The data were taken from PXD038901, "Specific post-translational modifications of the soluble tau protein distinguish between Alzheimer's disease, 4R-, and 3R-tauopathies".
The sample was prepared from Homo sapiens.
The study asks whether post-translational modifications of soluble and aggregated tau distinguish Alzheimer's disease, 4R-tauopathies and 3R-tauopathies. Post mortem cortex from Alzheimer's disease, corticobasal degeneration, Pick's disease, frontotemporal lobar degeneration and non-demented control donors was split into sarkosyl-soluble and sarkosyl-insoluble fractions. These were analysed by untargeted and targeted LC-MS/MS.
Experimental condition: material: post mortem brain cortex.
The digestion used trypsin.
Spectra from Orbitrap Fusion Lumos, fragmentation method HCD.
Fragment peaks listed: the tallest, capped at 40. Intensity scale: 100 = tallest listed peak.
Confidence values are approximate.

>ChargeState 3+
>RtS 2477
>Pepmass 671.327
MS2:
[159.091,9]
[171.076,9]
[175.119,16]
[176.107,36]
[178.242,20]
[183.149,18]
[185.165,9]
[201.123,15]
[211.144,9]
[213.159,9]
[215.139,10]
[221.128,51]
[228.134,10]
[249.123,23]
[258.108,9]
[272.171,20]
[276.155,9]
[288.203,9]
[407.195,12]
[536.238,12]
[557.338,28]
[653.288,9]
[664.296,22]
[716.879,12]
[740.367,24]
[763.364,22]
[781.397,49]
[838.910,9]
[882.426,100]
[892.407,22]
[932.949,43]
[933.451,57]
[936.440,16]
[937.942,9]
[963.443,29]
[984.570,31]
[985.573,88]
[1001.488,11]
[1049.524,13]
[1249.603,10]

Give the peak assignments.
ion	m/z
y2+	276.155
y3+	407.195
y4+	536.238
y5+	664.296
y6+	763.364
y7+	892.407
y8+	963.443
y13++	781.397
y14++	838.910
y15++	882.426
y16++	932.949
b2+	249.123
b8+	936.440
b9+	1049.524
b11+	1249.603
a2+	221.128
internal-SI	201.123
internal-VQ	228.134
internal-QE	258.108
y16++ M+1	933.451

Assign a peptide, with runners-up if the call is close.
{"FTSDLRESIAEVQEMEK": "confident, 99%"}

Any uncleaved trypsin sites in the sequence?
Missed sites: 1, after R6.